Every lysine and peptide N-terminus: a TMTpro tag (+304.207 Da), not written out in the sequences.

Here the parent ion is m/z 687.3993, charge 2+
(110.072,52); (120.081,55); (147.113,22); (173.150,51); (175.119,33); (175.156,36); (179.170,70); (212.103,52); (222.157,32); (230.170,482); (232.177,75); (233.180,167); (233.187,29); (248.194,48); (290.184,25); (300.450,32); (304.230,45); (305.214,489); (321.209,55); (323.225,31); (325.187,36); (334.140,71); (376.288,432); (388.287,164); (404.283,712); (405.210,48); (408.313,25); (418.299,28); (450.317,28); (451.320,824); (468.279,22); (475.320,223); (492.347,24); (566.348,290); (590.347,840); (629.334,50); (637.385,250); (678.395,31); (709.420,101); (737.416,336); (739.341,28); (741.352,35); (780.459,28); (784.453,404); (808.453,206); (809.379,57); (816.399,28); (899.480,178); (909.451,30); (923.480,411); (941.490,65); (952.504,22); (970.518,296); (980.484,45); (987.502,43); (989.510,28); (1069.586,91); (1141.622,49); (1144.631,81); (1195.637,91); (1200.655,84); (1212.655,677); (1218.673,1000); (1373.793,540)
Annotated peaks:
| m/z | ion |
|---|---|
| 451.320 | y1 +K |
| 566.348 | y2 +D |
| 637.385 | y3 +A |
| 784.453 | y4 +F |
| 899.480 | y5 +D |
| 970.518 | y6 +A |
| 404.283 | b1 +V |
| 475.320 | b2 +A |
| 590.347 | b3 +D |
| 737.416 | b4 +F |
| 808.453 | b5 +A |
| 923.480 | b6 +D |
| 952.504 | y6-H2O |
| 376.288 | a1 |
| 709.420 | a4 |
| 780.459 | a5 |
| 678.395 | precursor-H2O 2+ |
| 1373.793 | precursor |
| 334.140 | ADF internal |
| 120.081 | immonium F |
| 305.214 | whole tag |
Best hit: VADFADK
Reliability: near certain, 99%
Modified residues: only the fixed ones | Mass error: -0.5 ppm | Share of listed intensity explained: 62% | Cleavages seen: 6 of 6 | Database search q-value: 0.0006 | Species: Homo sapiens | Order not fixed by the main ion series: none

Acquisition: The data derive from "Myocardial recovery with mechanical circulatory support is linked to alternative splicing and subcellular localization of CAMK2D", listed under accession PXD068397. Sample organism: Homo sapiens. Enzyme used for proteolysis: trypsin. Acquisition was done on Q Exactive HF-X. Peaks come from MaxQuant's processed lists, in which most multiply charged fragments are given as 1+.